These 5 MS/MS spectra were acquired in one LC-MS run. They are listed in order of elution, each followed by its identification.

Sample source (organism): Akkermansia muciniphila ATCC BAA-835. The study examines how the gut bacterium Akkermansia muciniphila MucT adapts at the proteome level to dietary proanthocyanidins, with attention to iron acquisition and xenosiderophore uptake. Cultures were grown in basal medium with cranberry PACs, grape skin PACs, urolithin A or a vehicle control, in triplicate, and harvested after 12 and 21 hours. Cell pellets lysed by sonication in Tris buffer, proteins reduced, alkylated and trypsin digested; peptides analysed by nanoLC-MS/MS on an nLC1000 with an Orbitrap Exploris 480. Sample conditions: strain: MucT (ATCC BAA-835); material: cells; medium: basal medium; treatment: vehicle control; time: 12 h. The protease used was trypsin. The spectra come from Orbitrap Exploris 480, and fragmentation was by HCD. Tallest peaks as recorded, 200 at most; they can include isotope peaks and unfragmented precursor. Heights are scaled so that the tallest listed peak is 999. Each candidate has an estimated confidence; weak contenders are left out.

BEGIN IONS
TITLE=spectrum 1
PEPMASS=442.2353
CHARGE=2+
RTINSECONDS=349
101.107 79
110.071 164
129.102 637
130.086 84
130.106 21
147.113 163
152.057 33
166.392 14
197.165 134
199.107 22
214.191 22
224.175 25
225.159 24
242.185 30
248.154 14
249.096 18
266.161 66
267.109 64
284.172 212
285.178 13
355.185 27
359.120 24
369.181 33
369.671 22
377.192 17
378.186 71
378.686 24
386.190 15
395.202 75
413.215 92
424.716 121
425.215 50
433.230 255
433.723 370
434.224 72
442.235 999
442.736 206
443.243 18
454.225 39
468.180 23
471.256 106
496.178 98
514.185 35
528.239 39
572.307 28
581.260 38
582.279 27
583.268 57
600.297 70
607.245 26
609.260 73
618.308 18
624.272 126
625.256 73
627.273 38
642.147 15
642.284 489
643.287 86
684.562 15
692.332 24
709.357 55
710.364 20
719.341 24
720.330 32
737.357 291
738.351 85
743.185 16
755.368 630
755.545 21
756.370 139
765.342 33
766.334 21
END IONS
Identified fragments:
147.113,y1
284.172,y2
413.215,y3
528.239,y4
642.284,y5
755.368,y6
378.186,y6++
242.185,b2
471.256,b4
600.297,b5
737.357,b6
369.181,b6++
129.102,y1-H2O
130.086,y1-NH3
266.161,y2-H2O
395.202,y3-H2O
624.272,y5-H2O
625.256,y5-NH3
369.671,y6-NH3++
224.175,b2-H2O
225.159,b2-NH3
454.225,b4-NH3
583.268,b5-NH3
719.341,b6-H2O
720.330,b6-NH3
101.107,a1
214.191,a2
572.307,a5
709.357,a6
433.230,p-H2O++
433.723,p-NH3++
442.235,p++
249.096,internal EH-H2O
267.109,internal EH
359.120,internal NDE
496.178,internal NDEH
110.071,H immonium
130.106,y1-H2O M+1
285.178,y2 M+1
378.686,y6++ M+1
434.224,p-NH3++ M+1
442.736,p++ M+1
643.287,y5 M+1
710.364,a6 M+1
756.370,y6 M+1
Best match: KINDEHK
Probability: 0.99
Precursor error: +0.1 ppm; Backbone bonds with an ion: 6 of 6; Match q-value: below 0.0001; Taxon: Akkermansia muciniphila

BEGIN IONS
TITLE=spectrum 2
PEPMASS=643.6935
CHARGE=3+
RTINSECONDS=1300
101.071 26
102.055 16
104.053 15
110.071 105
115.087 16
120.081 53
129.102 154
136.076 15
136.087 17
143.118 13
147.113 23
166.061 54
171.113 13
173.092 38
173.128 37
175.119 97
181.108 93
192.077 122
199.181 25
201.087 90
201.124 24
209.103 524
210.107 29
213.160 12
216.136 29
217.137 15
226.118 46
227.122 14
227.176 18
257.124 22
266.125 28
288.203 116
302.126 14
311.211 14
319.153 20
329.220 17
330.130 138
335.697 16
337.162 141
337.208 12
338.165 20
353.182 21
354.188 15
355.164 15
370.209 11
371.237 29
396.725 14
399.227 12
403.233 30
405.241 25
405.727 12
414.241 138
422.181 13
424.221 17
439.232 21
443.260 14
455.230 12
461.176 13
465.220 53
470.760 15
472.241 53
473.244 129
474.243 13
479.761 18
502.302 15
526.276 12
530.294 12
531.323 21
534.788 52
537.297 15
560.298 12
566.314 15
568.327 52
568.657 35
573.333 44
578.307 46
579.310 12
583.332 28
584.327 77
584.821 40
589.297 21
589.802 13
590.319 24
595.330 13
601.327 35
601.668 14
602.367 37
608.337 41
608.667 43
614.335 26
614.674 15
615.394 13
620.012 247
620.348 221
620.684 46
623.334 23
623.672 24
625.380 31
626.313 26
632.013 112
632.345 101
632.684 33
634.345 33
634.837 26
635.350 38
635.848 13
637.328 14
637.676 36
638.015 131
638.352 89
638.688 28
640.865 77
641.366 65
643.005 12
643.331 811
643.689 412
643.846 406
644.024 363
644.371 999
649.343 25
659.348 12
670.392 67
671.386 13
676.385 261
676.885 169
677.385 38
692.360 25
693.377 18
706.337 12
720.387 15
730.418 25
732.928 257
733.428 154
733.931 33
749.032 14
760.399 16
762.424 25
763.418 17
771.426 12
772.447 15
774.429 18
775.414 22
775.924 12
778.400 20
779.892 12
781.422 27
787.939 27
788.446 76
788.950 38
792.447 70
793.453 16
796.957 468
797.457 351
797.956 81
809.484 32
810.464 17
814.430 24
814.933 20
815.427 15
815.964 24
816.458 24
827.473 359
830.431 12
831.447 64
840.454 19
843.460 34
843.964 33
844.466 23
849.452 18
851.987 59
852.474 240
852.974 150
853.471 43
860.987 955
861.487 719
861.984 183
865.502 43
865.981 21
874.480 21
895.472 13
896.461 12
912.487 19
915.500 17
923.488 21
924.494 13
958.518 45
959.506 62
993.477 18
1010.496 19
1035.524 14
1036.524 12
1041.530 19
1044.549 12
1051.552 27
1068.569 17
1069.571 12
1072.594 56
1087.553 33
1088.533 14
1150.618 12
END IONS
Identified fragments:
175.119,y1
371.237,y3
405.241,y7++
470.760,y8++
1068.569,y9
534.788,y9++
584.327,y10++
640.865,y11++
676.385,y12++
732.928,y13++
796.957,y14++
860.987,y15++
620.012,y16+++
209.103,b2
337.162,b3
465.220,b4
578.307,b5
649.343,b6
762.424,b7
792.447,y7-NH3
396.725,y7-NH3++
923.488,y8-NH3
1051.552,y9-NH3
526.276,y9-NH3++
1150.618,y10-NH3
788.446,y14-NH3++
852.474,y15-NH3++
319.153,b3-H2O
560.298,b5-H2O
181.108,a2
638.015,p-NH3+++
643.689,p+++
213.160,internal LV
226.118,internal PQ
257.124,internal QQ
266.125,internal HQ
370.209,internal QQL
101.071,Q immonium
104.053,M immonium
110.071,H immonium
210.107,b2 M+1
227.122,internal PQ M+1
338.165,b3 M+1
579.310,b5 M+1
620.348,y16+++ M+1
620.684,y16+++ M+2
638.352,p-NH3+++ M+1
638.688,p-NH3+++ M+2
641.366,y11++ M+1
644.024,p+++ M+1
676.885,y12++ M+1
677.385,y12++ M+2
733.428,y13++ M+1
733.931,y13++ M+2
788.950,y14-NH3++ M+1
793.453,y7-NH3 M+1
797.457,y14++ M+1
797.956,y14++ M+2
852.974,y15-NH3++ M+1
853.471,y15-NH3++ M+2
861.487,y15++ M+1
861.984,y15++ M+2
924.494,y8-NH3 M+1
1069.571,y9 M+1
Best match: AHQQLALVQMPQGRPVR
Probability: 0.99
Precursor error: +3.1 ppm; Backbone bonds with an ion: 12 of 16; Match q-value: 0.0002; Taxon: Akkermansia muciniphila

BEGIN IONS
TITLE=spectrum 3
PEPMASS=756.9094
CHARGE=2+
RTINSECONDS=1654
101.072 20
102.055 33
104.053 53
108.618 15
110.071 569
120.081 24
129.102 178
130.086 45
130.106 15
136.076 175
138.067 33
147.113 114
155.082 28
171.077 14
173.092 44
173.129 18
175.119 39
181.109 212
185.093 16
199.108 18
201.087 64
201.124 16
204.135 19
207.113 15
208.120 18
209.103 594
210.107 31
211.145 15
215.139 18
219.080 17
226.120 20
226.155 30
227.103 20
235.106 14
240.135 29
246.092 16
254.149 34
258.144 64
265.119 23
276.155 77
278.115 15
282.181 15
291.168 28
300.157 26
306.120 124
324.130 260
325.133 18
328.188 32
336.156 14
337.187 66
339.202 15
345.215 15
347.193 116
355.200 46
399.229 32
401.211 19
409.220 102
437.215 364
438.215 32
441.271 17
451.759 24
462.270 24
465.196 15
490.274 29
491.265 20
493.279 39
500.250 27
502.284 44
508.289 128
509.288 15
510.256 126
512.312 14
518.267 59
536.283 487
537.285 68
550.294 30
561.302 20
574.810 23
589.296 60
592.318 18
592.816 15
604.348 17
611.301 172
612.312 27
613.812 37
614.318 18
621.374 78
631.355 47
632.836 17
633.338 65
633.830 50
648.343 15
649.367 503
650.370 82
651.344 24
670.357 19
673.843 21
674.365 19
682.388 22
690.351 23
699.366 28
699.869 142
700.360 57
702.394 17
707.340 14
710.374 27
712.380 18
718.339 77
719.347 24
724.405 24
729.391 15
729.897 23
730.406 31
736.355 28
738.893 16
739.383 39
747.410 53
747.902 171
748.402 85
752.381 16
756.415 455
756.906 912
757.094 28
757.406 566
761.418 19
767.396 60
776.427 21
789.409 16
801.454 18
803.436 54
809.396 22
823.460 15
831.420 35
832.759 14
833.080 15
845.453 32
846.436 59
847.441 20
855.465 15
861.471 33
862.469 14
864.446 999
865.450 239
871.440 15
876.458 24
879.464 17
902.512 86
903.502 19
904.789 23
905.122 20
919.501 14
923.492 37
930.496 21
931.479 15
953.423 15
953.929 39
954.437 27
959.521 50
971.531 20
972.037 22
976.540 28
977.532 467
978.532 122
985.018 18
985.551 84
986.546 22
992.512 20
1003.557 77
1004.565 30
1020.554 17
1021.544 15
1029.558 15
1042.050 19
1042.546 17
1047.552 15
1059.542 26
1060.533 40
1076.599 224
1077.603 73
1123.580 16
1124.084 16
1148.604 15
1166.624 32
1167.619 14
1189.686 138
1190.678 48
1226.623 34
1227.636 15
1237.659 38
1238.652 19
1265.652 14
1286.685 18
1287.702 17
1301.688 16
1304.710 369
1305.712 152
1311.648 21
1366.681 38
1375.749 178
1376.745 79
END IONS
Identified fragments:
147.113,y1
276.155,y2
347.193,y3
510.256,y4
611.301,y5
710.374,y6
767.396,y7
864.446,y8
977.532,y9
1076.599,y10
1189.686,y11
1304.710,y12
1375.749,y13
209.103,b2
324.130,b3
437.215,b4
536.283,b5
649.367,b6
803.436,b8
902.512,b9
451.759,b9++
1003.557,b10
502.284,b10++
1166.624,b11
1237.659,b12
129.102,y1-H2O
130.086,y1-NH3
258.144,y2-H2O
846.436,y8-H2O
959.521,y9-H2O
306.120,b3-H2O
631.355,b6-H2O
985.551,b10-H2O
493.279,b10-H2O++
1148.604,b11-H2O
574.810,b11-H2O++
181.109,a2
409.220,a4
508.289,a5
621.374,a6
747.902,p-H2O++
756.906,p++
155.082,internal PG
173.092,internal AE-CO
173.129,internal VT-CO
201.087,internal AE
201.124,internal VT
207.113,internal YA-CO
211.145,internal LP
235.106,internal YA
254.149,internal PGV
265.119,internal TY
300.157,internal ADL
328.188,internal DLV
336.156,internal TYA
355.200,internal PGVT
441.271,internal DLVL
465.196,internal TYAE
589.296,internal PGVTYA
102.055,E immonium
110.071,H immonium
136.076,Y immonium
130.106,y1-H2O M+1
210.107,b2 M+1
325.133,b3 M+1
438.215,b4 M+1
509.288,a5 M+1
537.285,b5 M+1
650.370,b6 M+1
748.402,p-H2O++ M+1
757.406,p++ M+1
847.441,y8-H2O M+1
865.450,y8 M+1
978.532,y9 M+1
986.546,b10-H2O M+1
1004.565,b10 M+1
1077.603,y10 M+1
1167.619,b11 M+1
1238.652,b12 M+1
1305.712,y12 M+1
1376.745,y13 M+1
Best match: HADLVLPGVTYAEK
Probability: 0.99
Precursor error: +3.9 ppm; Backbone bonds with an ion: 13 of 13; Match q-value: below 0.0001; Taxon: Akkermansia muciniphila

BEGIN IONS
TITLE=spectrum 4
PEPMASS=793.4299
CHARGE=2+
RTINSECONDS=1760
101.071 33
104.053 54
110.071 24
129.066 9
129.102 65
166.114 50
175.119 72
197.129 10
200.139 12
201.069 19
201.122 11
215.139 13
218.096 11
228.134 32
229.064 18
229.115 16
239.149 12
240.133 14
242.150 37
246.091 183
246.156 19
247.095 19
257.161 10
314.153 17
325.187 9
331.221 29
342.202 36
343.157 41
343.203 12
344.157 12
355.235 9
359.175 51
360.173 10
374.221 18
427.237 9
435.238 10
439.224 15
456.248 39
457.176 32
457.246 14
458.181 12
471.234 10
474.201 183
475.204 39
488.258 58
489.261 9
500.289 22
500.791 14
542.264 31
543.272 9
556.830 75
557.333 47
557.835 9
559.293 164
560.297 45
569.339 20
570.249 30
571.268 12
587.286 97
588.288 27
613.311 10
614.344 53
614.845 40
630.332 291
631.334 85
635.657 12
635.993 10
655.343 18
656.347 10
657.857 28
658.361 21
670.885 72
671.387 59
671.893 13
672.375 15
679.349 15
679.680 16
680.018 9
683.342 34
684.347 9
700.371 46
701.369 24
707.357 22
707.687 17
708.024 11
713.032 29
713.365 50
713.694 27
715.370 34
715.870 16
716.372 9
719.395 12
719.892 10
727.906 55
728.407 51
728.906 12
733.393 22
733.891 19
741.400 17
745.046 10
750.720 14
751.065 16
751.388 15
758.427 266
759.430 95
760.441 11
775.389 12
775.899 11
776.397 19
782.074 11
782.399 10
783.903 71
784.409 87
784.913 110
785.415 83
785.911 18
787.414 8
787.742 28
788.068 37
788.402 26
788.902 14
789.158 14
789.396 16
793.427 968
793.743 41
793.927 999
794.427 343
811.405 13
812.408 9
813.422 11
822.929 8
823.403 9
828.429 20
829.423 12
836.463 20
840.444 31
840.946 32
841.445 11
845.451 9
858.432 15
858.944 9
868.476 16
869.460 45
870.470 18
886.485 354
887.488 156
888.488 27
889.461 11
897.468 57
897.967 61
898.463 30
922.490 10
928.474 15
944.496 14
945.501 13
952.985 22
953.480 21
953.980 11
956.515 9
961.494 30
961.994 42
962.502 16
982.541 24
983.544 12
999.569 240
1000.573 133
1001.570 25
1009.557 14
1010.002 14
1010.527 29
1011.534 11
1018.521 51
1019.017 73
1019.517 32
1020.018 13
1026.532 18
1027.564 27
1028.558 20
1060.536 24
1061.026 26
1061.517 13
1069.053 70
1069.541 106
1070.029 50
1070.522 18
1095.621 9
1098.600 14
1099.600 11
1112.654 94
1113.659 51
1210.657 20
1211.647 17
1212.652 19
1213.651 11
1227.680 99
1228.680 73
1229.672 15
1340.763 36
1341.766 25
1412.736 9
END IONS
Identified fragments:
175.119,y1
246.156,y2
488.258,y4
559.293,y5
630.332,y6
758.427,y7
886.485,y8
999.569,y9
500.289,y9++
1112.654,y10
556.830,y10++
1227.680,y11
614.344,y11++
1340.763,y12
670.885,y12++
727.906,y13++
246.091,b2
359.175,b3
474.201,b4
587.286,b5
700.371,b6
828.429,b7
956.515,b8
1027.564,b9
1098.600,b10
471.234,y4-NH3
542.264,y5-NH3
613.311,y6-NH3
741.400,y7-NH3
869.460,y8-NH3
435.238,y8-NH3++
982.541,y9-NH3
1095.621,y10-NH3
1210.657,y11-NH3
719.395,y13-NH3++
229.064,b2-NH3
457.176,b4-NH3
683.342,b6-NH3
811.405,b7-NH3
1009.557,b9-H2O
1010.527,b9-NH3
218.096,a2
672.375,a6
784.913,p-NH3++
793.427,p++
200.139,internal KA
228.134,internal NL
242.150,internal LQ
257.161,internal QK
342.202,internal LDL
355.235,internal LLQ
456.248,internal NLDL
101.071,Q immonium
104.053,M immonium
247.095,b2 M+1
343.203,internal LDL M+1
458.181,b4-NH3 M+1
475.204,b4 M+1
489.261,y4 M+1
500.791,y9++ M+1
543.272,y5-NH3 M+1
557.333,y10++ M+1
557.835,y10++ M+2
560.297,y5 M+1
588.288,b5 M+1
614.845,y11++ M+1
631.334,y6 M+1
671.387,y12++ M+1
671.893,y12++ M+2
684.347,b6-NH3 M+1
701.369,b6 M+1
719.892,y13-NH3++ M+1
728.407,y13++ M+1
728.906,y13++ M+2
759.430,y7 M+1
785.415,p-NH3++ M+1
785.911,p-NH3++ M+2
793.927,p++ M+1
794.427,p++ M+2
812.408,b7-NH3 M+1
870.470,y8-NH3 M+1
887.488,y8 M+1
888.488,y8 M+2
983.544,y9-NH3 M+1
1000.573,y9 M+1
1001.570,y9 M+2
1011.534,b9-NH3 M+1
1099.600,b10 M+1
1113.659,y10 M+1
1228.680,y11 M+1
1341.766,y12 M+1
Best match: MNLDLLQKAANQAR
Probability: 0.99
Precursor error: +2.9 ppm; Backbone bonds with an ion: 12 of 13; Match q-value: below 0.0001; Taxon: Akkermansia muciniphila

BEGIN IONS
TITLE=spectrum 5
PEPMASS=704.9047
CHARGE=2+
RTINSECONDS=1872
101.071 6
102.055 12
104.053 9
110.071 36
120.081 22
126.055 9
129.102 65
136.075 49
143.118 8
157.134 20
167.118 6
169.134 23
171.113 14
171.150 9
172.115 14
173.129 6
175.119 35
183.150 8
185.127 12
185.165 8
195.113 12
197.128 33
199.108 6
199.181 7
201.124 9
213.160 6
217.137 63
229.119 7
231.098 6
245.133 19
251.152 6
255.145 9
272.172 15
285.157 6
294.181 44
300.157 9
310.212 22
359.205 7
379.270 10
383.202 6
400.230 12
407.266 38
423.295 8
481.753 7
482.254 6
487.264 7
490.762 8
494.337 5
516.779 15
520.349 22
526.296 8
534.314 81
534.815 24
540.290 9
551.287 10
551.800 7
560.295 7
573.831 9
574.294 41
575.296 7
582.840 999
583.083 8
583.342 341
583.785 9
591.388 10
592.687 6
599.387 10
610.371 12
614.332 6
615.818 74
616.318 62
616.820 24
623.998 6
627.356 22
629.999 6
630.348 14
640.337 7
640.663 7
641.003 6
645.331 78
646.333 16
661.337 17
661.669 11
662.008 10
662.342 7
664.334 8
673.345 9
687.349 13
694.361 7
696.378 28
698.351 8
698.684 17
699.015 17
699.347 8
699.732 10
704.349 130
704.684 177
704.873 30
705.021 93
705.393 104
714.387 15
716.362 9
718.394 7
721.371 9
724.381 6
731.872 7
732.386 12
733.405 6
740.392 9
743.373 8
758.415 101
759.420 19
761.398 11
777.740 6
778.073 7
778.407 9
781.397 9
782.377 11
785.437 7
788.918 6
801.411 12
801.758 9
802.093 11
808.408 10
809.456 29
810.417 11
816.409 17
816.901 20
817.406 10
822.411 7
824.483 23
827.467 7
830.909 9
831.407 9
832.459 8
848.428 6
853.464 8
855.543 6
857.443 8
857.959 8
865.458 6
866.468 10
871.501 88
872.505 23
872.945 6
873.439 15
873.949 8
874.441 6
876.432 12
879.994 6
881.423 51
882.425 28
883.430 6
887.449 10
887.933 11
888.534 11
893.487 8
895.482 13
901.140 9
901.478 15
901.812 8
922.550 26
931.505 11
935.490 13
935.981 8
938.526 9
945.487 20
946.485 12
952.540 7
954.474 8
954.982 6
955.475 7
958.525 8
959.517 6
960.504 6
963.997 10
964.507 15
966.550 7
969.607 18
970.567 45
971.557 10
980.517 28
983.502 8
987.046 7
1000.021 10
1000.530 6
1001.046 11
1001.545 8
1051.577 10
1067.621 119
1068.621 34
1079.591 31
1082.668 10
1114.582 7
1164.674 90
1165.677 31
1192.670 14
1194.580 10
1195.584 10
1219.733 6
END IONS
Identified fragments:
175.119,y1
272.172,y2
359.205,y3
487.264,y4
574.294,y5
645.331,y6
758.415,y7
871.501,y8
970.567,y9
1067.621,y10
534.314,y10++
1164.674,y11
582.840,y11++
245.133,b2
922.550,b9
255.145,y2-NH3
573.831,y11-H2O++
217.137,a2
157.134,internal LA-CO
167.118,internal PP-CO
169.134,internal PV-CO
185.127,internal LA
185.165,internal VI-CO
195.113,internal PP
197.128,internal PV
213.160,internal VI
294.181,internal PPV
310.212,internal PVI
407.266,internal IPPV
423.295,internal PVIL
494.337,internal PVILA
520.349,internal PPVIL
591.388,internal PPVILA
101.071,Q immonium
104.053,M immonium
534.815,y10++ M+1
575.296,y5 M+1
583.342,y11++ M+1
646.333,y6 M+1
759.420,y7 M+1
872.505,y8 M+1
1068.621,y10 M+1
1165.677,y11 M+1
Best match: MIPPVILASQSPR
Probability: 0.99
Precursor error: +2.9 ppm; Backbone bonds with an ion: 11 of 12; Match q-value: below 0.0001; Taxon: Akkermansia muciniphila